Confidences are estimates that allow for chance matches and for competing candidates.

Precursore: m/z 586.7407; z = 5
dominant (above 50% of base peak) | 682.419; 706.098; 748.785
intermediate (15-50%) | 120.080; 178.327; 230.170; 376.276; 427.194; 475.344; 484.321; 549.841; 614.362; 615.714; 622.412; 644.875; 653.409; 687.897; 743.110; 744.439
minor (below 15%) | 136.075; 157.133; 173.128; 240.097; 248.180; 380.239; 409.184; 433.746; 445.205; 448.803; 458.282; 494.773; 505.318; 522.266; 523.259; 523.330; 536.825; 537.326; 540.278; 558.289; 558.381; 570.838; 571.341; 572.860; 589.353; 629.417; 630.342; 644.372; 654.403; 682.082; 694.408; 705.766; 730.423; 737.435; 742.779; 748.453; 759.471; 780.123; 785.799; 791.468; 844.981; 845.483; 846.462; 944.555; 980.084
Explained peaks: 376.276 = y(1) +K(tmt), 448.803 = y(3)²⁺ +YK(tmt), 484.321 = y(4)²⁺ +A, 549.841 = y(5)²⁺ +M, 614.362 = y(6)²⁺ +E, 687.897 = y(7)²⁺ +F, 744.439 = y(8)²⁺ +L, 615.714 = y(9)³⁺ +K(tmt), 653.409 = y(10)³⁺ +L, 682.419 = y(11)³⁺ +S, 706.098 = y(12)³⁺ +A, 748.785 = y(13)³⁺ +Q, 791.468 = y(14)³⁺ +Q, 445.205 = b(5), 558.289 = b(6) +L, 427.194 = b(5)-H2O, 540.278 = b(6)-H2O, 558.381 = internal SLK(tmt), 629.417 = internal ASLK(tmt), 120.080 = F immonium, 136.075 = Y immonium, 230.170 = whole tag
Peptide call: QAASSLQQASLK(tmt)LFEMAYK(tmt)K(tmt) (0.99)
Intensity explained: 59%
Bond coverage: 14 of 19
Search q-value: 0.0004
Protein: Stress-70 protein, mitochondrial (HSPA9, P38646)
Residues: 635-654
Neutral mass: 2928.667 Da

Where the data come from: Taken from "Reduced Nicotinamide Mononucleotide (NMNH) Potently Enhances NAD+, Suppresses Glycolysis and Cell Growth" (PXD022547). organism=Homo sapiens. The sample: material: cultured cells. Digest: trypsin. Instrument: Orbitrap Fusion Lumos; fragmentation: HCD.